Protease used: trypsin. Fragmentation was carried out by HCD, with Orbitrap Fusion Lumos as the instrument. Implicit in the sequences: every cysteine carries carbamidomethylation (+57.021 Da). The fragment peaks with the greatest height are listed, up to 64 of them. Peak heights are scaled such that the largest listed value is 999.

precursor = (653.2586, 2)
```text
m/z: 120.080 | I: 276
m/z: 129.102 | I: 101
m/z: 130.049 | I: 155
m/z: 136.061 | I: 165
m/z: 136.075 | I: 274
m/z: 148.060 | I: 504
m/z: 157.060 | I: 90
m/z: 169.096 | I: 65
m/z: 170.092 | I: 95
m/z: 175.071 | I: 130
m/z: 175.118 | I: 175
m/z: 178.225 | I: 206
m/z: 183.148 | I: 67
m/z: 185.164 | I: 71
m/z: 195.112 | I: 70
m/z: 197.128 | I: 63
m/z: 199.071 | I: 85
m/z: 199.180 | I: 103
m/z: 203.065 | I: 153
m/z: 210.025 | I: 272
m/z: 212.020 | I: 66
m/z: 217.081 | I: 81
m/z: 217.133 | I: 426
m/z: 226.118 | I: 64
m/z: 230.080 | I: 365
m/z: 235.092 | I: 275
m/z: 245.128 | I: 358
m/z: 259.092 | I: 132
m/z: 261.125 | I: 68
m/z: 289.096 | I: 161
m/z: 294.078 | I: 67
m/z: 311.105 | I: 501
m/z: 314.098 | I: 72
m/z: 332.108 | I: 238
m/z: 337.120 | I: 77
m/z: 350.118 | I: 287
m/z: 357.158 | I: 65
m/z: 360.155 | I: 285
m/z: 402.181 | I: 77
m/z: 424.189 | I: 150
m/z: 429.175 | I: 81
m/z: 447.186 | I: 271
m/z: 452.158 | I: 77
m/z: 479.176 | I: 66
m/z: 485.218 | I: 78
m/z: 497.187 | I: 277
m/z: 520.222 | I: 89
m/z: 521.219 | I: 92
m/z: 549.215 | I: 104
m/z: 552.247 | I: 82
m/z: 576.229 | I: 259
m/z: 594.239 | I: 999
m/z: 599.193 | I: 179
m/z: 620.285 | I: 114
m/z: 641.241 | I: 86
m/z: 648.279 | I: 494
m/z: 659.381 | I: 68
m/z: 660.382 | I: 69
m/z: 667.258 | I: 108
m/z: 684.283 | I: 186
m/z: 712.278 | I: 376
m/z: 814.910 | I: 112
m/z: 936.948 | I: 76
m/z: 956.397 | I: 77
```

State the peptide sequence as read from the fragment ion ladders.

At charge 2+, a precursor m/z of 653.2586 gives a neutral mass of 1304.503 Da.

We read the y series from the C-terminus, starting from water plus a proton (19.018):
y1 148.060: +129.042 = E
y2 235.092: +87.032 = S
y3 350.118: +115.026 = a gap consistent with D
y4 497.187: +147.069 = F
y5 594.239: +97.052 = P
What is left from the last y ion to MH+: 711.27 = a gap, left open

b series, read from the N-terminus, starting from a proton (1.007):
b2 311.105: +310.098 = a gap that may be M(+15.99) + Y (this step gives no order)
b3 424.189: +113.084 = L/I
b5 641.241: +217.052 = a gap that may be C(+57.02) + G (this step gives no order)
b6 712.278: +71.037 = A
b8 956.397: +244.119 = a gap that may be F + P, or L/I + M (this step gives no order)
From the final b ion to the full peptide (MH+, water subtracted): 331.10 = a gap, left open

The steps fix [310.098]L[217.052]APF[115.026]SE, where a mass stands for residues that they leave open. Read L as L or I.

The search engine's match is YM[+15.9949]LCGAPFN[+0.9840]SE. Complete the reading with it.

Gap 310.098 -> YM[+15.9949] (310.099)
Gap 217.052 -> C[+57.0215]G (217.052)
Gap 115.026 -> N[+0.9840] (115.027)
The peptide's calculated mass is 1304.505 Da.

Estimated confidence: 0.99
Fragment assignments: 120.08 -> F immonium, 130.05 -> y1-H2O+, 136.08 -> Y immonium, 148.06 -> y1+, 169.10 -> internal-AP, 175.07 -> internal-N[+0.9840]S-CO, 203.07 -> internal-N[+0.9840]S, 217.08 -> y2-H2O+, 217.13 -> internal-PF-CO, 226.12 -> internal-GAP, 235.09 -> y2+, 245.13 -> internal-PF, 261.13 -> internal-M[+15.9949]L, 289.10 -> internal-CGA, 311.11 -> b2+, 332.11 -> y3-H2O+, 350.12 -> y3+, 360.16 -> internal-PFN[+0.9840], 402.18 -> internal-LCGA, 424.19 -> b3+, 447.19 -> internal-PFN[+0.9840]S, 479.18 -> y4-H2O+, 497.19 -> y4+, 520.22 -> b4-CH4SO+, 576.23 -> y5-H2O+, 594.24 -> y5+, 641.24 -> b5+, 648.28 -> b6-CH4SO+, 684.28 -> a6+, 712.28 -> b6+, 956.40 -> b8+